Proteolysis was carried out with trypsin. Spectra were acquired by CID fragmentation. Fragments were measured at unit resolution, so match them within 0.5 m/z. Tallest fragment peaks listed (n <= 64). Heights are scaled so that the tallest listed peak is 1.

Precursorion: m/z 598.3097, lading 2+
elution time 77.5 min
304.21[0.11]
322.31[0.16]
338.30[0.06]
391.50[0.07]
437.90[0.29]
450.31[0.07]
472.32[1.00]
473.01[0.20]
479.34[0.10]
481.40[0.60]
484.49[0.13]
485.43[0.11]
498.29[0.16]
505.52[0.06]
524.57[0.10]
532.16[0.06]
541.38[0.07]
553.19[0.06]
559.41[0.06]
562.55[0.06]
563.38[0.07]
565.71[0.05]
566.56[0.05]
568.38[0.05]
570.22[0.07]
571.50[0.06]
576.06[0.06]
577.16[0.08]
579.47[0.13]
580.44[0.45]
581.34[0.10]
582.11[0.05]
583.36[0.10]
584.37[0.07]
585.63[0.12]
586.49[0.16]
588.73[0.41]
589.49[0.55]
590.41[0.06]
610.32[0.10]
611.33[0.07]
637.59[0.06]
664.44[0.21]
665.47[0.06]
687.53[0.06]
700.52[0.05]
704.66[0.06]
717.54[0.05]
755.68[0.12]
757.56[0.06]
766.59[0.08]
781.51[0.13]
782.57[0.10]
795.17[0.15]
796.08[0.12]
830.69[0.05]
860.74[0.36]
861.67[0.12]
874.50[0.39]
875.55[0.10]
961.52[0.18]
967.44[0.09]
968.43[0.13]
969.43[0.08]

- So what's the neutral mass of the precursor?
  Mass (neutral) 1194.605 Da, computed as (m/z − 1.00728) × 2.

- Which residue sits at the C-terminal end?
  Lysine, i.e. K.

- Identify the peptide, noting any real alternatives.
  FSSPIGQGAFGK
Estimated probability: 0.98

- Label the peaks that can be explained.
  479.34  y5
664.44  y7
874.50  y9
437.90  y9 2+
961.52  y10
481.40  y10 2+
322.31  b3
717.54  b7
571.50  b6-H2O
700.52  b7-NH3
757.56  b8-NH3
304.21  b3-H2O or y6 2+
589.49  prec-H2O 2+
665.47  y7 M+1
875.55  y9 M+1

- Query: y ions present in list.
  y5, y7, y9 and y10.

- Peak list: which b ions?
  b3 and b7.

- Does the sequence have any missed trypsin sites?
  It has none.

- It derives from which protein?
  receptor protein-tyrosine kinase (A0A8W8I6T0), residues 598 to 609 (other genes whose proteins hold it: 1).